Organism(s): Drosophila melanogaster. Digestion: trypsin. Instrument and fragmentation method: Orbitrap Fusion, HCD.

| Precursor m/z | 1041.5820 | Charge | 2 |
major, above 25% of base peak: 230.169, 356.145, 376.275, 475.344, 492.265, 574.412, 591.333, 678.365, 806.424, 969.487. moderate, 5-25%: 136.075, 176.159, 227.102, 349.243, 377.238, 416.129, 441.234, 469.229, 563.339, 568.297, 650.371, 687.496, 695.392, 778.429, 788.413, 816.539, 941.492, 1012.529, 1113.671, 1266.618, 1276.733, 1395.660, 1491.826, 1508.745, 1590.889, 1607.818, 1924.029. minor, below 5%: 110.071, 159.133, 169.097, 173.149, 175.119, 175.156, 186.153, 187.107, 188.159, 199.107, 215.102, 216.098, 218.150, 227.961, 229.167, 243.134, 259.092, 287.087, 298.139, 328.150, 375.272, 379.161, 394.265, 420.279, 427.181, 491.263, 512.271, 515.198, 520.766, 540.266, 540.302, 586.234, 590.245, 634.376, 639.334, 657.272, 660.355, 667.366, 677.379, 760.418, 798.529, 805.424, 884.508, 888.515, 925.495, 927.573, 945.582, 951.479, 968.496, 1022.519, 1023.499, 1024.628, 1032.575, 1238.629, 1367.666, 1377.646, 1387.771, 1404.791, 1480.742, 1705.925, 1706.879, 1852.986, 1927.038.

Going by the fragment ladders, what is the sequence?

Precursor m/z = 1041.5820, charge = 2+, neutral mass = 2081.149 Da.

y series, read from the C-terminus, starting from water plus a proton (19.018):
y1 376.275: +357.257 = K(+229.16)
y2 475.344: +99.069 = V
y3 574.412: +99.068 = V
y4 687.496: +113.084 = L/I
y5 816.539: +129.043 = E
y6 945.582: +129.043 = E
y8 1113.671: +168.089 = a gap consistent with A + P
y9 1276.733: +163.062 = Y
y10 1404.791: +128.058 = Q
y11 1491.826: +87.035 = S
y12 1590.889: +99.063 = V
y13 1705.925: +115.036 = D
Last y ion to MH+: 376.23 = F with the terminal +229.16

b fragments, read from the N-terminus, starting with one proton (1.007):
b1 377.238: +376.231 = F with the terminal +229.16
b2 492.265: +115.027 = D
b3 591.333: +99.068 = V
b4 678.365: +87.032 = S
b5 806.424: +128.059 = Q
b6 969.487: +163.063 = Y
b ion 1266.618: +297.131 = a gap, left open
b ion 1395.660: +129.042 = E
b ion 1508.745: +113.085 = L/I
b ion 1607.818: +99.073 = V
b ion 1706.879: +99.061 = V
Mass difference, last b ion to MH+ minus H2O: 357.27 = K(+229.16)

Sequence with mass gaps: (+229.16)-FDVSQY(168.089 Da)EELVVK(+229.16). Read L as L or I.

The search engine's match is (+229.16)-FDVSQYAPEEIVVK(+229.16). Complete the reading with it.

168.089: AP, 168.090 by calculation
Total: 2081.145 Da calculated, 2081.149 Da from the precursor.

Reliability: very strong, 99%
Peak assignments: Imm-Y 136.08 | int. AP 169.10 | int. VS 187.11 | int. PE-CO 199.11 | int. DV 215.10 | int. SQ 216.10 | int. PE 227.10 | intact tag 230.17 | int. EI 243.13 | int. EE 259.09 | int. APE 298.14 | a1+ 349.24 | int. PEE 356.15 | y1+ 376.28 | b1+ 377.24 | int. SQY 379.16 | int. APEE 427.18 | int. PEEI 469.23 | y2+ 475.34 | b2+ 492.27 | a3+ 563.34 | int. PEEIV 568.30 | y3+ 574.41 | b3+ 591.33 | a4+ 650.37 | b4-H2O+ 660.36 | int. PEEIVV 667.37 | b4+ 678.37 | y4+ 687.50 | a5+ 778.43 | b5-H2O+ 788.41 | y5-H2O+ 798.53 | b5+ 806.42 | y5+ 816.54 | y6-H2O+ 927.57 | a6+ 941.49 | y6+ 945.58 | b6-H2O+ 951.48 | b6+ 969.49 | b7-H2O+ 1022.52 | b7-NH3+ 1023.50 | y7-H2O+ 1024.63 | precursor-H2O++ 1032.58 | y8+ 1113.67 | a9+ 1238.63 | b9+ 1266.62 | y9+ 1276.73 | a10+ 1367.67 | b10-H2O+ 1377.65 | y10-NH3+ 1387.77 | b10+ 1395.66 | y10+ 1404.79 | a11+ 1480.74 | y11+ 1491.83 | b11+ 1508.75 | y12+ 1590.89 | b12+ 1607.82 | y13+ 1705.93 | b13+ 1706.88